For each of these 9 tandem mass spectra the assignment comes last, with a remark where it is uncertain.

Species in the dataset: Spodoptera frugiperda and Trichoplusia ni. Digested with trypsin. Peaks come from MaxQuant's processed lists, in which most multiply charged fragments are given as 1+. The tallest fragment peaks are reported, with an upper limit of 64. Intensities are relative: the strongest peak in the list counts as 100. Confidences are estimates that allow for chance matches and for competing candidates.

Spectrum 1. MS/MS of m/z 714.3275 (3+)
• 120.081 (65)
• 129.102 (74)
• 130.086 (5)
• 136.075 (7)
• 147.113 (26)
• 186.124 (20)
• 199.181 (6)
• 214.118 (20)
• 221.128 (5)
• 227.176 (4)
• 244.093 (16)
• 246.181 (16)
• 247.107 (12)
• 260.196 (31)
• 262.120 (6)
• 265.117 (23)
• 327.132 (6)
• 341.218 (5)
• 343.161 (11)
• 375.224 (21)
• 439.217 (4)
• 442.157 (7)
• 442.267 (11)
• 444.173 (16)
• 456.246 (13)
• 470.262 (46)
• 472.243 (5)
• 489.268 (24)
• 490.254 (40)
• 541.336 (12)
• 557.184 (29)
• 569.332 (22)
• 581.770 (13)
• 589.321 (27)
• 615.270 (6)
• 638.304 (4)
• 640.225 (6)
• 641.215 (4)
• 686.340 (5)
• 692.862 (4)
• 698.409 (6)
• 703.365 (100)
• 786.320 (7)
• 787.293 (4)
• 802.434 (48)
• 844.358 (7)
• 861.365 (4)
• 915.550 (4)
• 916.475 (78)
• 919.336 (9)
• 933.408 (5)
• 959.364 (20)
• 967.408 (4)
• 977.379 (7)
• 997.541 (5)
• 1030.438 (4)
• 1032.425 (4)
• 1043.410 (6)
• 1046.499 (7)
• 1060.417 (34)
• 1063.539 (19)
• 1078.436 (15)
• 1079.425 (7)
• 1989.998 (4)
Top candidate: EYKPN[Deamidated]NDDTFNVNVDDIK
Est. probability: 0.60
Other possibilities: EYKPNN[Deamidated]DDTFNVNVDDIK - 0.30
The site of the modification is ambiguous.
Protein: 5'-3' exoribonuclease 1 (LOC113502334, A0A7E5WHN5)
What each peak is under the best match:
• 120.081 (65) (immonium F)
• 129.102 (74) (y1-H2O)
• 130.086 (5) (y1-NH3)
• 136.075 (7) (immonium Y)
• 147.113 (26) (y1)
• 186.124 (20) (int(NV-CO))
• 199.181 (6) (?)
• 214.118 (20) (int(NV))
• 221.128 (5) (?)
• 227.176 (4) (?)
• 244.093 (16) (?)
• 246.181 (16) (?)
• 247.107 (12) (?)
• 260.196 (31) (y2)
• 262.120 (6) (int(FN))
• 265.117 (23) (a2)
• 327.132 (6) (int(PN[Deamidated]N))
• 341.218 (5) (?)
• 343.161 (11) (?)
• 375.224 (21) (y3)
• 439.217 (4) (?)
• 442.157 (7) (int(PN[Deamidated]ND))
• 442.267 (11) (?)
• 444.173 (16) (int(NVDD))
• 456.246 (13) (?)
• 470.262 (46) (?)
• 472.243 (5) (y4-H2O)
• 489.268 (24) (?)
• 490.254 (40) (y4)
• 541.336 (12) (?)
• 557.184 (29) (int(PN[Deamidated]NDD))
• 569.332 (22) (?)
• 581.770 (13) (?)
• 589.321 (27) (y5)
• 615.270 (6) (?)
• 638.304 (4) (?)
• 640.225 (6) (?)
• 641.215 (4) (?)
• 686.340 (5) (y6-NH3)
• 692.862 (4) (?)
• 698.409 (6) (?)
• 703.365 (100) (y6)
• 786.320 (7) (?)
• 787.293 (4) (?)
• 802.434 (48) (y7)
• 844.358 (7) (b7-H2O)
• 861.365 (4) (?)
• 915.550 (4) (?)
• 916.475 (78) (y8)
• 919.336 (9) (?)
• 933.408 (5) (?)
• 959.364 (20) (?)
• 967.408 (4) (?)
• 977.379 (7) (b8)
• 997.541 (5) (?)
• 1030.438 (4) (?)
• 1032.425 (4) (?)
• 1043.410 (6) (?)
• 1046.499 (7) (?)
• 1060.417 (34) (b9-H2O)
• 1063.539 (19) (y9)
• 1078.436 (15) (b9)
• 1079.425 (7) (?)
• 1989.998 (4) (?)

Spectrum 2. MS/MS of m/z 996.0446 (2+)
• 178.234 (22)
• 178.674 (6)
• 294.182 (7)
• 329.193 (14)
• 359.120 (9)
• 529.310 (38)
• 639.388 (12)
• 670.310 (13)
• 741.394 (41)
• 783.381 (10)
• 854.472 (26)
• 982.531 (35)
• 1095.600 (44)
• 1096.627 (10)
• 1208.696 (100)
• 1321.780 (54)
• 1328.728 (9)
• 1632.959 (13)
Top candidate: N[Deamidated]DQPTLILLQLPDSLPGR
Est. probability: 0.90
Other possibilities: NDQ[Deamidated]PTLILLQLPDSLPGR - 0.10
The site of the modification is ambiguous.
PTMs: deamidation on N1
Explained intensity: 86%
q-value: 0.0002
Protein: DNA-directed RNA polymerase III subunit RPC4 isoform X1 (LOC113502142, A0A7E5WF68)
What each peak is under the best match:
• 178.234 (22) (?)
• 178.674 (6) (?)
• 294.182 (7) (?)
• 329.193 (14) (y3)
• 359.120 (9) (b3)
• 529.310 (38) (y5)
• 639.388 (12) (?)
• 670.310 (13) (b6)
• 741.394 (41) (y7)
• 783.381 (10) (b7)
• 854.472 (26) (y8)
• 982.531 (35) (y9)
• 1095.600 (44) (y10)
• 1096.627 (10) (?)
• 1208.696 (100) (y11)
• 1321.780 (54) (y12)
• 1328.728 (9) (?)
• 1632.959 (13) (y15)

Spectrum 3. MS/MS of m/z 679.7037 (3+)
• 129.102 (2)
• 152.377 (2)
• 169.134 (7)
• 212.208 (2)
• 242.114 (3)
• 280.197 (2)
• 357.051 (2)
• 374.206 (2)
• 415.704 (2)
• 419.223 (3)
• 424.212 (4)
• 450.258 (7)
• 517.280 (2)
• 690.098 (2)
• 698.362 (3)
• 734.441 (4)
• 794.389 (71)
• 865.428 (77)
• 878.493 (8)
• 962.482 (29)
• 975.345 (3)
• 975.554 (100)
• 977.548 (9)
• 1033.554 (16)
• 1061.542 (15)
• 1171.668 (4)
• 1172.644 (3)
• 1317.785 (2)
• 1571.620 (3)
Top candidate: RGHVTQDAPVPGSPLYTIK picked at isotope +1
Est. probability: 0.90
Other possibilities: none
PTMs: none
Explained intensity: 88%
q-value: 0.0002
What each peak is:
• 129.102 (2) (y1-H2O)
• 152.377 (2) (?)
• 169.134 (7) (?)
• 212.208 (2) (?)
• 242.114 (3) (int(PGS))
• 280.197 (2) (?)
• 357.051 (2) (?)
• 374.206 (2) (int(PLY))
• 415.704 (2) (?)
• 419.223 (3) (?)
• 424.212 (4) (b8-H2O++)
• 450.258 (7) (b4)
• 517.280 (2) (?)
• 690.098 (2) (?)
• 698.362 (3) (?)
• 734.441 (4) (y6)
• 794.389 (71) (b7)
• 865.428 (77) (b8)
• 878.493 (8) (y8)
• 962.482 (29) (b9)
• 975.345 (3) (?)
• 975.554 (100) (y9)
• 977.548 (9) (?)
• 1033.554 (16) (a10)
• 1061.542 (15) (b10)
• 1171.668 (4) (y11)
• 1172.644 (3) (?)
• 1317.785 (2) (?)
• 1571.620 (3) (?)

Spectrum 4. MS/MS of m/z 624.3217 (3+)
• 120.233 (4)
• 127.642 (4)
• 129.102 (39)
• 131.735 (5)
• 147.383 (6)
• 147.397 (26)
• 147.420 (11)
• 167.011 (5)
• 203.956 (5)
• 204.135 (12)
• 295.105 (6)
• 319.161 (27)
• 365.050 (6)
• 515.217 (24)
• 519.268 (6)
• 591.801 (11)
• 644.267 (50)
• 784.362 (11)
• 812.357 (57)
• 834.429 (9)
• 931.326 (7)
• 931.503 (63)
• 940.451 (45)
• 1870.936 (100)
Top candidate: RDQDEPAKPTTLTVN[Deamidated]GK
Est. probability: 0.90
Other possibilities: none
PTMs: deamidation on N15
Explained intensity: 64%
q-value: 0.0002
Protein: Constitutive coactivator of PPAR-gamma-like protein 1 isoform X1 (LOC113502610, A0A7E5WH63)
What each peak is:
• 120.233 (4) (?)
• 127.642 (4) (?)
• 129.102 (39) (y1-H2O)
• 131.735 (5) (?)
• 147.383 (6) (?)
• 147.397 (26) (?)
• 147.420 (11) (?)
• 167.011 (5) (?)
• 203.956 (5) (?)
• 204.135 (12) (y2)
• 295.105 (6) (?)
• 319.161 (27) (y3)
• 365.050 (6) (?)
• 515.217 (24) (b4)
• 519.268 (6) (y5)
• 591.801 (11) (?)
• 644.267 (50) (b5)
• 784.362 (11) (a7)
• 812.357 (57) (b7)
• 834.429 (9) (b15++)
• 931.326 (7) (?)
• 931.503 (63) (y9)
• 940.451 (45) (b8)
• 1870.936 (100) (?)

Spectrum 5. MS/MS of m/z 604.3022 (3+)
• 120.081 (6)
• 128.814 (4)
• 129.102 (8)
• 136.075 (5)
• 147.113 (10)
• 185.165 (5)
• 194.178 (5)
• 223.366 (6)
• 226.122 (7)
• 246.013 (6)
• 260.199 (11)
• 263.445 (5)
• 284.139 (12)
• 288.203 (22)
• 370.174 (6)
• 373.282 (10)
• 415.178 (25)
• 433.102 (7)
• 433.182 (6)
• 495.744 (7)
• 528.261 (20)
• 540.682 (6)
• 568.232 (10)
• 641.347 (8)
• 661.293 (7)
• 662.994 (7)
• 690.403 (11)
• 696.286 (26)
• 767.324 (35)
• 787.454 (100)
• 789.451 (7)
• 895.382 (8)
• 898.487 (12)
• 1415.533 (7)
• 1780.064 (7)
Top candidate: GNQHMQAQQPWMLLK picked at isotope +1
Est. probability: 0.99
Other possibilities: none
PTMs: none
Explained intensity: 69%
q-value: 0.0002
Protein: Methionine--tRNA ligase, cytoplasmic (LOC113507470, A0A7E5X122)
What each peak is:
• 120.081 (6) (?)
• 128.814 (4) (?)
• 129.102 (8) (y1-H2O)
• 136.075 (5) (?)
• 147.113 (10) (y1)
• 185.165 (5) (?)
• 194.178 (5) (?)
• 223.366 (6) (?)
• 226.122 (7) (?)
• 246.013 (6) (?)
• 260.199 (11) (y2)
• 263.445 (5) (?)
• 284.139 (12) (int(PW))
• 288.203 (22) (?)
• 370.174 (6) (?)
• 373.282 (10) (y3)
• 415.178 (25) (int(PWM))
• 433.102 (7) (?)
• 433.182 (6) (?)
• 495.744 (7) (?)
• 528.261 (20) (int(PWML))
• 540.682 (6) (?)
• 568.232 (10) (b5)
• 641.347 (8) (int(PWMLL))
• 661.293 (7) (?)
• 662.994 (7) (?)
• 690.403 (11) (y5)
• 696.286 (26) (b6)
• 767.324 (35) (b7)
• 787.454 (100) (y6)
• 789.451 (7) (?)
• 895.382 (8) (b8)
• 898.487 (12) (y7-NH3)
• 1415.533 (7) (?)
• 1780.064 (7) (?)

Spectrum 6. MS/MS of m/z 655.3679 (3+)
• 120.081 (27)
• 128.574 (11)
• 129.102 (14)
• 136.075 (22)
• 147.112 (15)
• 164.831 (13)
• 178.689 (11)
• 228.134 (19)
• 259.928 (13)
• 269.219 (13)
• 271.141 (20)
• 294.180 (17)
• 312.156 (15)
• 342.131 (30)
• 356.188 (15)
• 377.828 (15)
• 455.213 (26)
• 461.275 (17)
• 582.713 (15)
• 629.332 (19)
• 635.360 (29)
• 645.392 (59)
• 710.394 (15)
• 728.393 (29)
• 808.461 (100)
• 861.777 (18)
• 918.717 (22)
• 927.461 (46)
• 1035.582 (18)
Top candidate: NQLTTAVLSNLYALNSLK picked at isotope +1
Est. probability: 0.90
Other possibilities: none
PTMs: none
Explained intensity: 50%
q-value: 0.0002
What each peak is:
• 120.081 (27) (?)
• 128.574 (11) (?)
• 129.102 (14) (y1-H2O)
• 136.075 (22) (immonium Y)
• 147.112 (15) (y1)
• 164.831 (13) (?)
• 178.689 (11) (?)
• 228.134 (19) (int(NL))
• 259.928 (13) (?)
• 269.219 (13) (?)
• 271.141 (20) (?)
• 294.180 (17) (?)
• 312.156 (15) (?)
• 342.131 (30) (?)
• 356.188 (15) (b3)
• 377.828 (15) (?)
• 455.213 (26) (?)
• 461.275 (17) (y4)
• 582.713 (15) (?)
• 629.332 (19) (b6)
• 635.360 (29) (?)
• 645.392 (59) (y6)
• 710.394 (15) (b7-H2O)
• 728.393 (29) (b7)
• 808.461 (100) (y7)
• 861.777 (18) (?)
• 918.717 (22) (?)
• 927.461 (46) (?)
• 1035.582 (18) (y9)

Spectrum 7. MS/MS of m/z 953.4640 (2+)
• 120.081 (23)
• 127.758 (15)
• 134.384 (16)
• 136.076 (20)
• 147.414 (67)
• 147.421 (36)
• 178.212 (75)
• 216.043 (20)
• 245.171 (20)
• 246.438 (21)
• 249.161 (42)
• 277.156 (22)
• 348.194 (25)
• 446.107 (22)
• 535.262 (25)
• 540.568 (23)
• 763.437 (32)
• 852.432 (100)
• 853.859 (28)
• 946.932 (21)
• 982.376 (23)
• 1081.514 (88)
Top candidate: YIAFETVNDGIFVC[Carbamidomethyl]TR picked at isotope +1
Est. probability: 0.85
Other possibilities: none
PTMs: carbamidomethylation on C14
Explained intensity: 45%
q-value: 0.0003
Protein: leucine--tRNA ligase (LOC113508534, A0A7E5X4Q3)
What each peak is:
• 120.081 (23) (immonium F)
• 127.758 (15) (?)
• 134.384 (16) (?)
• 136.076 (20) (immonium Y)
• 147.414 (67) (?)
• 147.421 (36) (?)
• 178.212 (75) (?)
• 216.043 (20) (?)
• 245.171 (20) (?)
• 246.438 (21) (?)
• 249.161 (42) (a2)
• 277.156 (22) (b2)
• 348.194 (25) (b3)
• 446.107 (22) (?)
• 535.262 (25) (y4)
• 540.568 (23) (?)
• 763.437 (32) (?)
• 852.432 (100) (y7)
• 853.859 (28) (?)
• 946.932 (21) (?)
• 982.376 (23) (?)
• 1081.514 (88) (y9)

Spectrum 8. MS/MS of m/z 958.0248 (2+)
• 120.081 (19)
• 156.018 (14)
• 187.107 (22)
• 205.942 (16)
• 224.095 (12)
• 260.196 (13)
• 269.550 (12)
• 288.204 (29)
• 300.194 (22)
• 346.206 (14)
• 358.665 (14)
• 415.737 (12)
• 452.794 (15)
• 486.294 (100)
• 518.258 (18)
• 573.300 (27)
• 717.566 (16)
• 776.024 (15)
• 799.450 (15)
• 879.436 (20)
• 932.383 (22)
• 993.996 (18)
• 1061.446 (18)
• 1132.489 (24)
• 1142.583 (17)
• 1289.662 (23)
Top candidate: SVIINVFDEVAEIPEIK
Est. probability: 0.90
Other possibilities: none
PTMs: none
Explained intensity: 42%
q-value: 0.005
Protein: Tenascin-like isoform X1 (LOC113507201, A0A7E5WYC5)
What each peak is:
• 120.081 (19) (immonium F)
• 156.018 (14) (?)
• 187.107 (22) (b2)
• 205.942 (16) (?)
• 224.095 (12) (?)
• 260.196 (13) (y2)
• 269.550 (12) (?)
• 288.204 (29) (?)
• 300.194 (22) (b3)
• 346.206 (14) (?)
• 358.665 (14) (?)
• 415.737 (12) (?)
• 452.794 (15) (?)
• 486.294 (100) (y4)
• 518.258 (18) (?)
• 573.300 (27) (?)
• 717.566 (16) (?)
• 776.024 (15) (?)
• 799.450 (15) (y7)
• 879.436 (20) (?)
• 932.383 (22) (?)
• 993.996 (18) (?)
• 1061.446 (18) (?)
• 1132.489 (24) (?)
• 1142.583 (17) (y10)
• 1289.662 (23) (y11)

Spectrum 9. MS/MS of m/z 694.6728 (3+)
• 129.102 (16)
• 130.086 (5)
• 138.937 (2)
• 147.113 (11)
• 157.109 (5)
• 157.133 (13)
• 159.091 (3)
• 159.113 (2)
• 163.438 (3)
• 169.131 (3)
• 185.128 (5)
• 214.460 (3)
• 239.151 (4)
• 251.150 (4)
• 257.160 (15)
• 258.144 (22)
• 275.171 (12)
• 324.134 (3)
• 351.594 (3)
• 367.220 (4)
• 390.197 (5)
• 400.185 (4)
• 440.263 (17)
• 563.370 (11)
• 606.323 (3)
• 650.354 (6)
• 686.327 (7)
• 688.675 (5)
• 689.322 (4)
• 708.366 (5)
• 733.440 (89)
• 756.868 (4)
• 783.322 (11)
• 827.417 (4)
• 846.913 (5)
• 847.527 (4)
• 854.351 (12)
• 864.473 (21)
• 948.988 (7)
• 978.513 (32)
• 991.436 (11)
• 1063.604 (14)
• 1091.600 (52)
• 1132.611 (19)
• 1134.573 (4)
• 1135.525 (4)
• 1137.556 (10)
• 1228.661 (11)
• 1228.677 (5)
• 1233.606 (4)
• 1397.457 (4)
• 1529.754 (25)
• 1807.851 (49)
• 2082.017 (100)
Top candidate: RPPVIWDNLHAN[Deamidated]DYDQK
Est. probability: 0.95
Other possibilities: none
PTMs: deamidation on N12
Explained intensity: 65%
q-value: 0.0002
What each peak is:
• 129.102 (16) (y1-H2O)
• 130.086 (5) (y1-NH3)
• 138.937 (2) (?)
• 147.113 (11) (y1)
• 157.109 (5) (?)
• 157.133 (13) (?)
• 159.091 (3) (immonium W)
• 159.113 (2) (?)
• 163.438 (3) (?)
• 169.131 (3) (?)
• 185.128 (5) (?)
• 214.460 (3) (?)
• 239.151 (4) (?)
• 251.150 (4) (int(LH))
• 257.160 (15) (y2-H2O)
• 258.144 (22) (y2-NH3)
• 275.171 (12) (y2)
• 324.134 (3) (int(HAN[Deamidated]))
• 351.594 (3) (?)
• 367.220 (4) (?)
• 390.197 (5) (y3)
• 400.185 (4) (?)
• 440.263 (17) (?)
• 563.370 (11) (b5)
• 606.323 (3) (b10-NH3++)
• 650.354 (6) (b11++)
• 686.327 (7) (?)
• 688.675 (5) (parent-H2O+++)
• 689.322 (4) (?)
• 708.366 (5) (?)
• 733.440 (89) (?)
• 756.868 (4) (b13-NH3++)
• 783.322 (11) (y6)
• 827.417 (4) (?)
• 846.913 (5) (b14++)
• 847.527 (4) (?)
• 854.351 (12) (y7)
• 864.473 (21) (b7)
• 948.988 (7) (?)
• 978.513 (32) (b8)
• 991.436 (11) (?)
• 1063.604 (14) (a9)
• 1091.600 (52) (b9)
• 1132.611 (19) (?)
• 1134.573 (4) (?)
• 1135.525 (4) (?)
• 1137.556 (10) (?)
• 1228.661 (11) (b10)
• 1228.677 (5) (?)
• 1233.606 (4) (?)
• 1397.457 (4) (?)
• 1529.754 (25) (b13)
• 1807.851 (49) (b15)
• 2082.017 (100) (parent)